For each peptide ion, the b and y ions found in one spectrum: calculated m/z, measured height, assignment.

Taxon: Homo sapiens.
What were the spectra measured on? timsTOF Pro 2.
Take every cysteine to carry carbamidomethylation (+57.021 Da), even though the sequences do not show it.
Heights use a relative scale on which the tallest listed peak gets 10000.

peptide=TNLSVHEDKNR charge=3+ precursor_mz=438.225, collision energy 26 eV
(216.098 2673) = b2|(399.696 10000) = y6++|(417.257 330) = y3
(449.230 2145) = y7++|(492.746 1353) = y8++|(532.284 2178) = y4
(549.289 1023) = y9++|(606.310 2244) = y10++|(661.326 4224) = y5
(798.385 1650) = y6|(897.454 330) = y7

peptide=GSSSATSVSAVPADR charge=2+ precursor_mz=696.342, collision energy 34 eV
(319.125 728) = b4|(361.183 1019) = y3|(458.236 10000) = y4
(557.304 3301) = y5|(578.242 2087) = b7|(628.341 5391) = y6
(677.310 1554) = b8|(715.373 4028) = y7|(814.442 1262) = y8
(901.474 486) = y9|(934.448 2427) = b11|(1002.521 4370) = y10
(1073.559 1068) = y11

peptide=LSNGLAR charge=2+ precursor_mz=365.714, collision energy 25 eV
(359.240 6045) = y3|(416.262 10000) = y4|(485.272 6743) = b5
(530.305 9766) = y5|(617.337 7676) = y6

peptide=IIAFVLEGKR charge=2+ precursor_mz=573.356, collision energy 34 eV
(227.175 1273) = b2|(298.213 5547) = b3|(360.235 2455) = y3
(489.278 10000) = y4|(602.362 5908) = y5|(701.430 4546) = y6
(848.499 3000) = y7|(919.536 1273) = y8|(1032.620 2273) = y9

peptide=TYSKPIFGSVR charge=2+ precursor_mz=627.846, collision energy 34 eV
(265.118 2045) = b2|(352.150 3757) = b3|(418.241 2651) = y4
(565.309 2983) = y5|(577.298 2983) = b5|(678.393 552) = y6
(690.382 1492) = b6|(775.446 10000) = y7|(903.541 2430) = y8
(990.573 3206) = y9|(1153.636 608) = y10

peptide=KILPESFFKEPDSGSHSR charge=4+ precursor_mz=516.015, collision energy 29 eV
(272.135 7021) = y5++|(355.270 7554) = b3|(399.210 9468) = y3
(486.242 5425) = y4|(543.263 4788) = y5|(623.794 2659) = y11++
(630.295 1064) = y6|(740.844 2766) = y13++|(745.322 2554) = y7
(805.366 3086) = y14++|(815.466 1064) = b7|(842.375 10000) = y8
(971.418 1170) = y9|(1099.513 1383) = y10

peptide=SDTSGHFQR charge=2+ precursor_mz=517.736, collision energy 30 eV
(203.066 8184) = b2|(303.178 5454) = y2|(450.246 10000) = y3
(587.305 9609) = y4|(644.326 4026) = y5|(731.358 8184) = y6
(832.406 6885) = y7|(947.433 4155) = y8

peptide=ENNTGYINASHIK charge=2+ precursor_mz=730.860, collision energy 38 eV
(358.136 4316) = b3|(397.256 2211) = y3|(484.288 4736) = y4
(516.205 2632) = b5|(555.325 4421) = y5|(669.368 1158) = y6
(782.452 4631) = y7|(945.515 4631) = y8|(1002.537 10000) = y9
(1103.584 2737) = y10